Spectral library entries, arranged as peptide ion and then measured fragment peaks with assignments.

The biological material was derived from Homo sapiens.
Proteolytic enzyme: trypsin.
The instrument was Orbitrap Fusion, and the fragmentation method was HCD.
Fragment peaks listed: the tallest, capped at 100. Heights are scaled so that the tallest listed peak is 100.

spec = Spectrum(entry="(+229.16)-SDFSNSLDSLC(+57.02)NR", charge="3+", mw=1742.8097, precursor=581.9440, mz_values=[120.081, 133.043, 136.076, 139.050, 145.061, 155.118, 156.077, 157.059, 158.092, 167.045, 173.128, 174.088, 175.071, 175.119, 183.113, 184.072, 187.072, 187.144, 201.122, 202.082, 203.065, 213.087, 215.138, 226.248, 226.279, 229.119, 230.170, 237.167, 244.093, 248.180, 253.092, 255.110, 270.111, 270.145, 271.105, 272.135, 273.212, 275.081, 288.201, 289.162, 298.138, 301.207, 316.150, 317.202, 324.663, 345.196, 360.243, 367.163, 376.275, 381.682, 394.257, 395.260, 398.110, 400.274, 415.140, 416.194, 425.200, 431.226, 432.164, 432.228, 434.207, 449.191, 451.302, 451.802, 468.239, 473.328, 491.269, 501.248, 517.323, 519.260, 551.303, 560.361, 562.274, 579.296, 604.347, 632.349, 638.335, 647.399, 648.314, 649.307, 665.338, 666.329, 683.355, 701.365, 746.318, 747.310, 752.376, 762.365, 764.335, 780.371, 792.374, 805.454, 839.409, 849.393, 867.404, 876.496, 877.418, 891.444, 964.448, 1164.550], intensity_values=[46, 45, 12, 4, 4, 5, 11, 10, 8, 7, 29, 4, 4, 32, 6, 18, 5, 5, 9, 9, 5, 6, 4, 4, 10, 5, 41, 16, 4, 12, 4, 5, 4, 7, 4, 13, 4, 4, 4, 12, 9, 6, 7, 8, 8, 4, 5, 5, 27, 4, 6, 6, 4, 6, 9, 6, 16, 4, 11, 93, 5, 41, 4, 4, 5, 51, 7, 6, 8, 32, 12, 10, 20, 63, 9, 30, 11, 8, 30, 80, 6, 51, 6, 21, 9, 11, 13, 6, 100, 43, 23, 6, 22, 26, 28, 5, 13, 7, 8, 4], label=["imm F", "imm C(cam)", "", "", "", "", "", "", "y1-NH3", "", "internal SL-CO", "internal SN-CO", "internal DS-CO", "y1", "internal SL-H2O", "internal SN-H2O", "", "", "internal SL", "internal SN", "internal DS", "", "", "", "", "internal LD", "cleaved tag", "", "", "", "", "", "", "", "", "y2-NH3", "", "internal C(+57.02)N", "", "y2", "", "", "y5-H2O++", "b1", "", "", "", "", "", "", "", "", "", "", "", "", "", "", "y3-NH3", "b2", "", "y3", "", "", "", "", "", "", "", "", "a3", "", "y4", "b3", "", "", "a4", "", "b4-H2O", "y5", "", "b4", "", "", "y6-H2O", "y6-NH3", "a5", "b5-H2O", "y6", "b5", "", "", "a6", "b6-H2O", "b6", "", "y7", "", "y8", ""])
Estimated confidence: high

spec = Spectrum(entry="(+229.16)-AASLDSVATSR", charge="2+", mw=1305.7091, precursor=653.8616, mz_values=[120.081, 133.043, 133.060, 141.102, 143.118, 158.092, 169.097, 173.150, 175.119, 175.156, 185.092, 186.153, 188.159, 226.270, 229.167, 230.170, 245.124, 248.181, 262.152, 266.150, 267.173, 273.212, 298.139, 301.207, 309.219, 316.689, 339.235, 344.250, 346.171, 359.212, 363.199, 367.229, 372.243, 376.276, 387.149, 387.713, 417.207, 425.276, 425.606, 428.241, 433.296, 434.235, 458.774, 459.276, 463.307, 475.249, 489.249, 490.319, 534.347, 535.290, 546.269, 558.840, 560.779, 563.277, 572.361, 574.779, 576.305, 602.326, 614.875, 617.328, 620.336, 631.327, 631.841, 632.370, 637.401, 644.854, 647.435, 687.388, 688.836, 702.384, 705.351, 735.356, 754.850, 756.408, 774.419, 803.414, 825.874, 831.426, 834.384, 845.493, 848.454, 849.482, 855.474, 871.486, 873.485, 916.530, 917.490, 935.480, 936.502, 944.527, 1006.511, 1033.561, 1045.582, 1077.547, 1105.561, 1130.573, 1131.563, 1134.576, 1148.581, 1149.590], intensity_values=[4, 8, 5, 3, 3, 11, 4, 5, 30, 7, 3, 7, 11, 7, 3, 100, 10, 5, 6, 4, 3, 16, 4, 21, 6, 11, 3, 4, 7, 9, 4, 18, 12, 16, 4, 3, 4, 8, 6, 3, 8, 7, 7, 13, 12, 5, 6, 6, 11, 4, 5, 5, 8, 5, 11, 17, 5, 5, 5, 8, 55, 6, 9, 10, 3, 10, 5, 42, 21, 5, 4, 6, 3, 12, 39, 4, 4, 7, 5, 5, 6, 5, 4, 8, 11, 5, 3, 12, 7, 11, 16, 6, 3, 13, 4, 3, 11, 6, 23, 49], label=["", "", "", "", "", "y1-NH3", "", "", "y1", "", "", "", "", "", "", "cleaved tag", "y2-NH3", "", "y2", "", "", "a1", "", "b1", "", "", "", "a2", "y3-NH3", "", "y3", "", "b2", "", "", "", "y4-NH3", "", "", "", "", "y4", "", "b3", "", "", "", "", "", "", "", "", "", "", "b4", "", "", "y6-H2O", "", "", "y6", "", "", "", "", "precursor-H2O++", "", "b5", "", "", "", "y7", "", "b6-H2O", "b6", "", "", "y8-NH3", "", "a7", "y8", "", "b7-H2O", "", "b7", "a8", "", "y9", "", "b8", "y10", "", "b9", "", "", "", "", "", "", ""])
Estimated confidence: high